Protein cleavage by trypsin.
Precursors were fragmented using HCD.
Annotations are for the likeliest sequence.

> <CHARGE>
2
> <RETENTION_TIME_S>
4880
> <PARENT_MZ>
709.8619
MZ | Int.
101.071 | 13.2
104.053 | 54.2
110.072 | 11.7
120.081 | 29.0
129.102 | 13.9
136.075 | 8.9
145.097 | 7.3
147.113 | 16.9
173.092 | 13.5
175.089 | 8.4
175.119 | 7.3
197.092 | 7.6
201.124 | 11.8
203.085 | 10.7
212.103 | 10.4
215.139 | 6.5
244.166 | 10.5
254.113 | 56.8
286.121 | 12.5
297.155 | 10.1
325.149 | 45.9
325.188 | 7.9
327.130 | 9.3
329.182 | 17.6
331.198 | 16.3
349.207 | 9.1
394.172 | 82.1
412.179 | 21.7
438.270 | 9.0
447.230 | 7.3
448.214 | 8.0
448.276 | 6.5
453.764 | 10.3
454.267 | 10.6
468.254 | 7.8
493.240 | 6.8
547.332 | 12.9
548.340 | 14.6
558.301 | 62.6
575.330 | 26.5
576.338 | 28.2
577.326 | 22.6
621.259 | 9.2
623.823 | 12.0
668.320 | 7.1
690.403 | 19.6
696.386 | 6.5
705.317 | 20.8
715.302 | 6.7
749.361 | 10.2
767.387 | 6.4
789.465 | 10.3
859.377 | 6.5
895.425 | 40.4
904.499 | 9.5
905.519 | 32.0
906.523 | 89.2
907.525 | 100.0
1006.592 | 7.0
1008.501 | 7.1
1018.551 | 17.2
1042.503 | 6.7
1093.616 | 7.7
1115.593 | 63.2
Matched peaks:
mz,ion
147.11,y1 +K
349.21,y3 +TT
448.28,y4 +V
690.40,y6 +LE
789.47,y7 +V
904.50,y8 +D
1115.59,y10 +PN
558.30,y10++
623.82,y11++ +M
173.09,b2 +AT
129.10,y1-H2O
331.20,y3-H2O
286.12,b3-H2O
145.10,a2
327.13,int PND
668.32,int PNDVLE
104.05,imm(M)
Candidates, best first:
1. ATMPNDVLEVTTK, probability 99%
Formula: C60H103N15O22S
Bond coverage: 8 of 12
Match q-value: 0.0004
Peptide ends: one end was not made by the enzyme
Residues whose order the peaks leave open: A1-T2, P4-N5, L8-E9